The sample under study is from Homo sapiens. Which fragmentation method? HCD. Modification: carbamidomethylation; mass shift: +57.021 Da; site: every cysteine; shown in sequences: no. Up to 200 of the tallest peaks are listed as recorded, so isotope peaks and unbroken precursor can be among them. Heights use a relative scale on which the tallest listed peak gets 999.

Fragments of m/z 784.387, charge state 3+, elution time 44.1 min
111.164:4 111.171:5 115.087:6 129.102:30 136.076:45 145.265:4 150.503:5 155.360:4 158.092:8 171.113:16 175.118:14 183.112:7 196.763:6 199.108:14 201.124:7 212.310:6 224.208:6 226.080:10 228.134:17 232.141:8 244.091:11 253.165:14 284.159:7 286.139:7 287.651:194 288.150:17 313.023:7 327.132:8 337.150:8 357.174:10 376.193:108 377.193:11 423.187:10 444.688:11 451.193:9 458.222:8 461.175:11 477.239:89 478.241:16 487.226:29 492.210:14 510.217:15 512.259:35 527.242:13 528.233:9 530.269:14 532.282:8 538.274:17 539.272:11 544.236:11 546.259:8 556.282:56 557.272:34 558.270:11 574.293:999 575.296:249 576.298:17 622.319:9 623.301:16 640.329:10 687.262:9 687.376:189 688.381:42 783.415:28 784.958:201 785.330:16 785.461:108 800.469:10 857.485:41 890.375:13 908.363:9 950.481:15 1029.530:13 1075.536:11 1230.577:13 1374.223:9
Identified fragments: 136.08 is immonium Y; 158.09 is y1-NH3; 171.11 is int GL; 175.12 is y1; 183.11 is int SI-H2O; 199.11 is int PT; 201.12 is int SI; 226.08 is int NE-H2O; 228.13 is b2; 232.14 is y2; 244.09 is int NE; 286.14 is int DGL; 287.65 is y6++; 288.15 is y6++ iso1; 357.17 is b3; 376.19 is y4; 377.19 is y4 iso1; 458.22 is b4; 477.24 is y5; 478.24 is y5 iso1; 527.24 is b5-H2O; 528.23 is b5-NH3; 556.28 is y6-H2O; 557.27 is y6-NH3; 558.27 is y6-NH3 iso1; 574.29 is y6; 575.30 is y6 iso1; 576.30 is y6 iso2; 640.33 is b6-H2O; 687.38 is y7; 688.38 is y7 iso1; 857.49 is y9; 1029.53 is y11
First choice: LNETSIVSGGYGGSGDGLIPTGSGR
Conf.: high
PTMs: none; Formula: C98H159N29O38; Explained intensity: 74%; Cleavages seen: 11 of 24; Protein: Arfaptin-2 (ARFIP2, P53365); Position in protein: 45-69; Precursor neutral mass: 2350.139 Da